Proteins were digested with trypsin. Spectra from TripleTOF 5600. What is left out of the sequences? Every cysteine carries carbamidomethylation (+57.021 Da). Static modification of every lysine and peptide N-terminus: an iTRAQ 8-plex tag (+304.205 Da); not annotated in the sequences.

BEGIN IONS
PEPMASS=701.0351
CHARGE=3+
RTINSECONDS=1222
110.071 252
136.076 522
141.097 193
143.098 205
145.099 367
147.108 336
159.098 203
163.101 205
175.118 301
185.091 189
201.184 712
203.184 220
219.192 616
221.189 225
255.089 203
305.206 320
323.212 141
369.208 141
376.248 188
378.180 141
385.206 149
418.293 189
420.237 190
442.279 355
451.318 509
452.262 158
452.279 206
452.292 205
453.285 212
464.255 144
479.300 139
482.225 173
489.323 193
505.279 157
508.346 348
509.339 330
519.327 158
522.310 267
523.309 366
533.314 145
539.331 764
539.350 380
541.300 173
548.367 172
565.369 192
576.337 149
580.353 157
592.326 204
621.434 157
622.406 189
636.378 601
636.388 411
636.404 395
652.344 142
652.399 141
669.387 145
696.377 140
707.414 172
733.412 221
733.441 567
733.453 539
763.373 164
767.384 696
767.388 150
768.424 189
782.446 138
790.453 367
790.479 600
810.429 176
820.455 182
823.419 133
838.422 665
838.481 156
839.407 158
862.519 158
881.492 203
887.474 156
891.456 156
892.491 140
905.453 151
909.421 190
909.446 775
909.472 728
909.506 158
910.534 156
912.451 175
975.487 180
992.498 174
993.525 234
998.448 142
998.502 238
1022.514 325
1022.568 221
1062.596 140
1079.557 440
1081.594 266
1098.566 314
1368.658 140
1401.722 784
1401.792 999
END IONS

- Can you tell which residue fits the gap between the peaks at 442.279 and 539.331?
  Observed difference: 97.052. Matching residue: proline (P). Residue mass: 97.053.

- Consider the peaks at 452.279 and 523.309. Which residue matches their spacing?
  Gap: 71.030 | Match: alanine (A) | Residue mass: 71.037

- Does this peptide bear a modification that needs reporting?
  Yes, list deamidation on N10.

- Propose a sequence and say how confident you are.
  FAEDAALSSN[Deamidated]GPPPPAVR (probable)

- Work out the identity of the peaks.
  y1 = 175.118, y4 = 442.279, b1 = 452.279, y5-17 = 522.310, b2 = 523.309, y5 = 539.331, y6 = 636.388, y7 = 733.441, b4 = 767.388, y8 = 790.453, a5 = 810.429, b5 = 838.422, b6-18 = 891.456, b6 = 909.472, y10-17 = 975.487, y10 = 992.498, y11 = 1079.557, b11 = 1368.658

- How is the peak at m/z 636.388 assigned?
  Ion: y6. m/z: 636.388. Corresponds to the last 6 residues (PPPAVR), charge 1+.